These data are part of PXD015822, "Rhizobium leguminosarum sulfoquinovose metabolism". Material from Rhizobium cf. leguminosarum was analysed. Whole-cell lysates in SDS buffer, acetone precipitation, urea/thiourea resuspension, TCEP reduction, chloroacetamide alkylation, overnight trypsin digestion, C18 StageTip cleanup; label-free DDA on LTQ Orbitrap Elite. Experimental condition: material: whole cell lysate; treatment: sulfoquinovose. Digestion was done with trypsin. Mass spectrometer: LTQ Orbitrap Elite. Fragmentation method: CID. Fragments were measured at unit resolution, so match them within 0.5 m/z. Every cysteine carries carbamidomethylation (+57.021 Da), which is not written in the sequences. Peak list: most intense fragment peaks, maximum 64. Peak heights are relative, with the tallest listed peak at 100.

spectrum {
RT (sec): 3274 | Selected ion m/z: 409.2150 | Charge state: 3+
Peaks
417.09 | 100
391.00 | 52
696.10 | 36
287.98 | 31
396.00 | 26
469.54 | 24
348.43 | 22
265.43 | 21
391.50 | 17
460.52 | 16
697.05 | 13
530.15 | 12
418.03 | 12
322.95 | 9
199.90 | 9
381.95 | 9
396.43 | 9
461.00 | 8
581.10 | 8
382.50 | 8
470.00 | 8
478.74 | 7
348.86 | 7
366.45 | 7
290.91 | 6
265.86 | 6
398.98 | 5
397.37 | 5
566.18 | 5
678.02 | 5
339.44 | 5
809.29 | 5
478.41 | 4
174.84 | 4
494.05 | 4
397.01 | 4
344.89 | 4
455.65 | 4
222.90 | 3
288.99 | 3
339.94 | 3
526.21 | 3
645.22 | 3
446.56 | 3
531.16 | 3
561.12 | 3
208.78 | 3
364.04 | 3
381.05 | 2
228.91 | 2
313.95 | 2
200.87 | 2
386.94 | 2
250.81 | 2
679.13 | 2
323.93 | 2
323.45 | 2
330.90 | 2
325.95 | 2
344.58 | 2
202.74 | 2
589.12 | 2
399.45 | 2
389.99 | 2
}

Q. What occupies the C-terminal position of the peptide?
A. Arginine, written R.

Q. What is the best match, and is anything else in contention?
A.
1. WHGLSDIELR (99%)

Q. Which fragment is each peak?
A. y2 = 287.98; y3 = 417.09; y4 = 530.15; y4^2 = 265.43; y5 = 645.22; y5^2 = 322.95; b3 = 381.05; b4 = 494.05; b5 = 581.10; b6 = 696.10; b6^2 = 348.43; b7 = 809.29; b8^2 = 469.54; b9^2 = 526.21; b7-18^2 = 396.00; b8-18^2 = 460.52; y3 iso1 = 418.03; y4 iso1 = 531.16; b6 iso1 = 697.05